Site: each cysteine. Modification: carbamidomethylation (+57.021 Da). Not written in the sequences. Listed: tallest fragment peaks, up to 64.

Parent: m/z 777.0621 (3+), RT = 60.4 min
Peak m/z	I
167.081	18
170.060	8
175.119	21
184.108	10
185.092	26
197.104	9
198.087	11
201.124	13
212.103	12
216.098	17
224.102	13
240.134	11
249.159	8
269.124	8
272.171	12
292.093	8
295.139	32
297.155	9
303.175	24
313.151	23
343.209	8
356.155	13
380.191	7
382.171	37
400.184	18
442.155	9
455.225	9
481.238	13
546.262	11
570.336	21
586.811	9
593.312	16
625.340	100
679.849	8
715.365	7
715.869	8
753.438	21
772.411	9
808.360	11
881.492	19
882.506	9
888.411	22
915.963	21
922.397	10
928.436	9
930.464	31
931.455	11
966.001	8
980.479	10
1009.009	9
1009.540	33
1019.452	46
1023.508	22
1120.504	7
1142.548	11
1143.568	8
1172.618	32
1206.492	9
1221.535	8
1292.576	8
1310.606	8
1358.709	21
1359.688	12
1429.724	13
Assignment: [Delta:H(2)C(2)]-ASQSVSSNLAWYQQKPGQAPR (90%)
Calculated monoisotopic mass: 2328.1611 Da; Error: +1.4 ppm; Intensity explained: 53%; Backbone bonds with an ion: 14 of 20; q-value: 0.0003
Peak identities:
- 175.119: y1 +R
- 272.171: y2 +P
- 343.209: y3 +A
- 625.340: y6 +PGQ
- 753.438: y7 +K
- 881.492: y8 +Q
- 1009.540: y9 +Q
- 1172.618: y10 +Y
- 586.811: y10²⁺
- 1358.709: y11 +W
- 679.849: y11²⁺
- 1429.724: y12 +A
- 715.365: y12²⁺
- 915.963: y16²⁺
- 1009.009: y18²⁺ +SV
- 185.092: b2 +[Delta:H(2)C(2)]-AS
- 313.151: b3 +Q
- 400.184: b4 +S
- 167.081: b2-H2O
- 295.139: b3-H2O
- 382.171: b4-H2O
- 481.238: b5-H2O
- 198.087: int. SQ-H2O
- 216.098: int. SQ
- 297.155: int. QAP
- 715.869: y12²⁺+i

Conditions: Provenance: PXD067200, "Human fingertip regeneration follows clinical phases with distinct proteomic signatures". Sample origin: Homo sapiens. Sample details: material: wound fluid; clinical group: fingertip amputation wound; treatment: silicone finger cap. The protease used was trypsin. Measured on Q Exactive HF.